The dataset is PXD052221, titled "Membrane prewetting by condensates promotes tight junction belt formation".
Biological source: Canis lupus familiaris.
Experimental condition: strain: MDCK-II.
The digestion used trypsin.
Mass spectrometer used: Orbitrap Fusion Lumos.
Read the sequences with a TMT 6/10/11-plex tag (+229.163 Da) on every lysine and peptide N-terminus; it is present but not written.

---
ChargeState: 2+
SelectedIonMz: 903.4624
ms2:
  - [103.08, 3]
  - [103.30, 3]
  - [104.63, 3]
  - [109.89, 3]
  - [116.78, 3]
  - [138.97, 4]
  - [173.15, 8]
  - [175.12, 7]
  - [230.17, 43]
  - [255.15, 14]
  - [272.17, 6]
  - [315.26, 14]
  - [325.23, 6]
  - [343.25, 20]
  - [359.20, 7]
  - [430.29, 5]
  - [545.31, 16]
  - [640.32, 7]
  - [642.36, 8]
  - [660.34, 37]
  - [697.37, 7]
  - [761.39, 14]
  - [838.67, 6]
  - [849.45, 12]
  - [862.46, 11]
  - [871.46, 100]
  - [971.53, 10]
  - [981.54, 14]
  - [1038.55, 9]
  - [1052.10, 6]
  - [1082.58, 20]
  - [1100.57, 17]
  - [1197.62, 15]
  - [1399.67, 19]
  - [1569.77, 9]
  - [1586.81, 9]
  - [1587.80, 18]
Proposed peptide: ISDDTPLEVM(ox)TSPR
ID confidence: 0.99
PTMs: oxidation on M10
Error: +1.3 ppm
Backbone bonds with an ion: 10 of 13
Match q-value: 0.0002
Protein match: BCAS3 microtubule associated cell migration factor (BCAS3, A0A8C0Q8P5)
Position in protein: 638-651
Taxon: Canis lupus
Measured neutral mass: 1804.910 Da
Fragment ions:
y1 175.12
intact tag 230.17
y2-17 255.15
y2 272.17
a1 315.26
b1 343.25
y3 359.20
b2 430.29
b3 545.31
y6-64 642.36
b4 660.34
b5 761.39
prec-64^2 871.46
b7 971.53
y9-64 981.54
y10-64 1082.58
b8 1100.57
y11-64 1197.62
y13-64 1399.67